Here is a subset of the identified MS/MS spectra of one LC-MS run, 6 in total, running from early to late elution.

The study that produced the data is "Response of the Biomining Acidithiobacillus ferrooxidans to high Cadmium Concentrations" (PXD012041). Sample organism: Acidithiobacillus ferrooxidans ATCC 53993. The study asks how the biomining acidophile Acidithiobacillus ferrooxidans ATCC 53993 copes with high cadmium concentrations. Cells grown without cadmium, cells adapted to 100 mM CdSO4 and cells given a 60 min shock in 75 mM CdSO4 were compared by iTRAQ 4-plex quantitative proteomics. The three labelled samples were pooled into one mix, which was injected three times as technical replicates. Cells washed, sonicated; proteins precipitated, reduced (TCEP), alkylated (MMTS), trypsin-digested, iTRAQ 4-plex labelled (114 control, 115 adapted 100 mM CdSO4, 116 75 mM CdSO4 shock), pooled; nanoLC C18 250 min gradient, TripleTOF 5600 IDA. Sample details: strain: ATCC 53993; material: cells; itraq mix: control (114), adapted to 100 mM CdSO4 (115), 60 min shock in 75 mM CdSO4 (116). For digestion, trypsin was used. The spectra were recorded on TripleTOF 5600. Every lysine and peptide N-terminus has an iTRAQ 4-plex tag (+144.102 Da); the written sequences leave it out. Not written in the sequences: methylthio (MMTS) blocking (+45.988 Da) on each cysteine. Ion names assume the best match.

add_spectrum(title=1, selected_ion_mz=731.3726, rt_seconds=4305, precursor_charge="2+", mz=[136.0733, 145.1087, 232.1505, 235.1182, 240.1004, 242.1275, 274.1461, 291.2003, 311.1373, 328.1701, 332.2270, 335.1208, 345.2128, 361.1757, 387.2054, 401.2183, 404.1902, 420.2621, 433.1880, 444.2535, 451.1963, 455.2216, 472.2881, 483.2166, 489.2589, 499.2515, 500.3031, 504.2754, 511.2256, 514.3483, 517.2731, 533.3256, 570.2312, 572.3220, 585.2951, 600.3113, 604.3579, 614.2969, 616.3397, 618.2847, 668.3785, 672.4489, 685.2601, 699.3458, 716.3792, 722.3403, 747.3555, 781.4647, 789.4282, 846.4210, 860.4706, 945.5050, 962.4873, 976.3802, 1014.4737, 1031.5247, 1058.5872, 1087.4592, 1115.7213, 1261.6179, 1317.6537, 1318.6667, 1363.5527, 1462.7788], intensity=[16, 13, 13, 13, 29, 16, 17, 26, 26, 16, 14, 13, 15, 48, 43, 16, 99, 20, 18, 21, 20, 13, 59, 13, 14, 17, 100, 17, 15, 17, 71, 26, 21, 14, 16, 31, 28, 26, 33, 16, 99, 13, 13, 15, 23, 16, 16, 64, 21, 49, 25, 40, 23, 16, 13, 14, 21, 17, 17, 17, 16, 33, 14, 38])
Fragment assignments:
y7 747.3555
y8 846.4210
y9 945.5050
y10 1058.5872
b3 404.1902
b4 517.2731
b5 616.3397
intact tag 145.1087
Best match: GSDLVVTAVDEGR [0.90]
PTMs: only the fixed ones
Elemental formula: C58[13C]3H104N17[15N]O23
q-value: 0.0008

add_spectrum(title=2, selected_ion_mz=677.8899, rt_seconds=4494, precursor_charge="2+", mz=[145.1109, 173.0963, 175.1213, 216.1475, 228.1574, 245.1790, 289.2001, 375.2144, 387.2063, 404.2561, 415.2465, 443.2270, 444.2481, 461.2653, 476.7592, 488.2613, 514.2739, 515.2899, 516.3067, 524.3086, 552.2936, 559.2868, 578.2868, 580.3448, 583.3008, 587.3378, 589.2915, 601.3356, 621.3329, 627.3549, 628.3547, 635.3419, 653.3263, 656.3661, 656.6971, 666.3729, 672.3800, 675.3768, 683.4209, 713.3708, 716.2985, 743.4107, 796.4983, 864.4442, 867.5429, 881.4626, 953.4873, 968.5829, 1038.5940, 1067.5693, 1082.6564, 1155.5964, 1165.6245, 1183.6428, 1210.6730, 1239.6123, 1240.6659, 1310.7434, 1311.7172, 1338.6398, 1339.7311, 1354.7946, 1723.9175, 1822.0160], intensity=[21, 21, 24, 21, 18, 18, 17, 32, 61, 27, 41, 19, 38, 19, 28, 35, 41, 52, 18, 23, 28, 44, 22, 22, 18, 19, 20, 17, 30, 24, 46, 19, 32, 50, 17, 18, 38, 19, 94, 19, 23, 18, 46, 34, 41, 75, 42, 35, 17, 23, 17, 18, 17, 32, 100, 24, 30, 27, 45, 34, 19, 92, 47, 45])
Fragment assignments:
y1 175.1213
y7 683.4209
y8 796.4983
y9 867.5429
y10 968.5829
b3 387.2063
b4 488.2613
b5 559.2868
b6 672.3800
p 1354.7946
intact tag 145.1109
Best match: GANTALPAGVALR [0.90]
PTMs: only the fixed ones
Elemental formula: C56[13C]3H103N18[15N]O17
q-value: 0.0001

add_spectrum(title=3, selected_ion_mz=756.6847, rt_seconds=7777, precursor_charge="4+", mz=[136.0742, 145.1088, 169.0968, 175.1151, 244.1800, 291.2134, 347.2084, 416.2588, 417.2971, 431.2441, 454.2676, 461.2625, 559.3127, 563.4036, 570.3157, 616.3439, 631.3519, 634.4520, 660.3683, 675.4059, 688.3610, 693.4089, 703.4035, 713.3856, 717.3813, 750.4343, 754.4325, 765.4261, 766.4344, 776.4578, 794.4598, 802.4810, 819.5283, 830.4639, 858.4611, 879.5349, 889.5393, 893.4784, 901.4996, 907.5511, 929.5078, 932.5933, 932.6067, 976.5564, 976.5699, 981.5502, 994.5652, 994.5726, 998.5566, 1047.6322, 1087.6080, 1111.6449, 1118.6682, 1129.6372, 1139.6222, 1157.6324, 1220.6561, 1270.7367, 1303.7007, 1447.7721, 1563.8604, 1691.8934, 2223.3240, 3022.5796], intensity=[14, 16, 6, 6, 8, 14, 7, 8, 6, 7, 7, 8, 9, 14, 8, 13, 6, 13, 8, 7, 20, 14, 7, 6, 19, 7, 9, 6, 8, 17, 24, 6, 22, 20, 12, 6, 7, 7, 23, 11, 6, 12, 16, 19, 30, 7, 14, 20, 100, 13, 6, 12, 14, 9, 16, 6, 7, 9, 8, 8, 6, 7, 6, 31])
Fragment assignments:
y1 291.2134
y2 563.4036
y3 634.4520
y5 819.5283
y6 932.6067
y7 1047.6322
y8 1118.6682
b1 244.1800
b4 559.3127
b5 688.3610
b7 858.4611
b9^2+ 631.3519
b13 1691.8934
y5-17 802.4810
a5 660.3683
a7 830.4639
int(GMK) 461.2625
intact tag 145.1088
Best match: VVSEEIGMKLESTTLADLGQAKK [0.99]
PTMs: only the fixed ones
Elemental formula: C121[13C]12H231N31[15N]4O41S
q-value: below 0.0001

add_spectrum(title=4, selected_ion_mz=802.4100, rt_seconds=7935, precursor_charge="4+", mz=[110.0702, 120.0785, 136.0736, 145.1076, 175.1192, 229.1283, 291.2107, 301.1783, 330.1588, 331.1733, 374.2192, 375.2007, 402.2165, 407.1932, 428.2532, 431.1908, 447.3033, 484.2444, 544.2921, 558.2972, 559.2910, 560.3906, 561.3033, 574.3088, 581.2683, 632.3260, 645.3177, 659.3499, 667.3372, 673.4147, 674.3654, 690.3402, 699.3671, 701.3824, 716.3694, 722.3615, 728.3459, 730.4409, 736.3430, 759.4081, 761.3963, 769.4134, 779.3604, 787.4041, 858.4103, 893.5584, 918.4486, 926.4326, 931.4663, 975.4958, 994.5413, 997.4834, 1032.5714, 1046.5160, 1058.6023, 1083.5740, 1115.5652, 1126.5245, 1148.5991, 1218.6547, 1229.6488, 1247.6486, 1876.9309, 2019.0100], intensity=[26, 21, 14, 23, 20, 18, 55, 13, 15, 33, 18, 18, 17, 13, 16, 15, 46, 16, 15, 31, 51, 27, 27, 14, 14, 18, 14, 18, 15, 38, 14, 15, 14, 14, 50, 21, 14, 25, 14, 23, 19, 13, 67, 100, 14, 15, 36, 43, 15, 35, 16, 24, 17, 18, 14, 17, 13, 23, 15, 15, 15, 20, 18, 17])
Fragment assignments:
y1 175.1192
y5 632.3260
y8 975.4958
y17 2019.0100
b4 558.2972
b5 659.3499
b6 716.3694
b7 787.4041
b8 918.4486
b9 1046.5160
a7 759.4081
intact tag 145.1076
Best match: QGLDTGAMQAAAASNGEEIKTLEQSLER [0.90]
PTMs: only the fixed ones
Elemental formula: C127[13C]6H224N38[15N]2O49S
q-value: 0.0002

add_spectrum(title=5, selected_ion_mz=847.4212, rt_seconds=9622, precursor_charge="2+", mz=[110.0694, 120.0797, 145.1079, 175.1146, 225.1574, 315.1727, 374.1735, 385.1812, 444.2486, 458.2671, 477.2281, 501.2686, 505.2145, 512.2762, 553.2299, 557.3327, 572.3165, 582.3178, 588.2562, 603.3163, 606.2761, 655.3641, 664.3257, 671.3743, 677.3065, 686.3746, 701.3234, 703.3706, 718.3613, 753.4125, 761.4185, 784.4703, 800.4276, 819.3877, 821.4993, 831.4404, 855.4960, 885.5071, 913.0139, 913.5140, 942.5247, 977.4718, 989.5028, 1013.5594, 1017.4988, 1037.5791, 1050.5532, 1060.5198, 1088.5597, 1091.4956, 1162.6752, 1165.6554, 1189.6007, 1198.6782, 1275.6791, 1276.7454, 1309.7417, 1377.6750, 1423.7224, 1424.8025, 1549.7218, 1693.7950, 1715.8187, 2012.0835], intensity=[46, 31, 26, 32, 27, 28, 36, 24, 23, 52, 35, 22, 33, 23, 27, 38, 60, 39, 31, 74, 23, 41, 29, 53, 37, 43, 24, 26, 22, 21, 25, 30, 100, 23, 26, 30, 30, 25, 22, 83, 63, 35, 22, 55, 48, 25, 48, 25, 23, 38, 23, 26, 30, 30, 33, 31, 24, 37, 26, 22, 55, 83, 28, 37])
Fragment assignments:
y4 603.3163
y5 718.3613
y6 831.4404
y7 1017.4988
y8 1088.5597
y9 1189.6007
y11 1377.6750
b3 374.1735
b4 505.2145
b5 606.2761
b6 677.3065
b9 1091.4956
y5-17 701.3234
b5-18 588.2562
a4 477.2281
intact tag 145.1079
Best match: GDGMTAWLDWIER [0.90]
PTMs: only the fixed ones
Elemental formula: C73[13C]3H112N19[15N]O22S
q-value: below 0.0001

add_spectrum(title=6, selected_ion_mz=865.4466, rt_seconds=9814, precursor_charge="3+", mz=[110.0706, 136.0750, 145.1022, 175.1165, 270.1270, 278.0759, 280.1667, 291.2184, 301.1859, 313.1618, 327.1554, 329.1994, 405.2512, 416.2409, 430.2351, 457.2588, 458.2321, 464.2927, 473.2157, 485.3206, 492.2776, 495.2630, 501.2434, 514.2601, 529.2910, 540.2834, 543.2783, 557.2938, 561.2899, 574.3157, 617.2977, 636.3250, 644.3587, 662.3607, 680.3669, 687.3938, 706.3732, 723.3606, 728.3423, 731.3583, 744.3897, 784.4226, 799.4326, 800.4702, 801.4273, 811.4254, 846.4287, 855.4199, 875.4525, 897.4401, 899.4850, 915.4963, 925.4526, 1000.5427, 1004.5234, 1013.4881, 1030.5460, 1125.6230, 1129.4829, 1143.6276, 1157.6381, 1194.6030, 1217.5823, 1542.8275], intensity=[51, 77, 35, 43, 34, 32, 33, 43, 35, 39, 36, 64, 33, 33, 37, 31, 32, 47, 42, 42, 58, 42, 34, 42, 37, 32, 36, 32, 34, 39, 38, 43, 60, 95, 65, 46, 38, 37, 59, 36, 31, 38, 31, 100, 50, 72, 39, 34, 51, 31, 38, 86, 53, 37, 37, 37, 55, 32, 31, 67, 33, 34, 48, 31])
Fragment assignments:
y1 175.1165
y4 574.3157
y5 687.3938
y6 800.4702
y7 915.4963
y8 1030.5460
y9 1143.6276
b5 680.3669
b6 811.4254
y4-17 557.2938
y8-17 1013.4881
y9-18 1125.6230
b5-18 662.3607
a3 464.2927
immonium H 110.0706
immonium Y 136.0750
Best match: ALYSTMLQGDGGIIDDLIVYHR [0.90]
PTMs: only the fixed ones
Elemental formula: C113[13C]3H184N29[15N]O35S
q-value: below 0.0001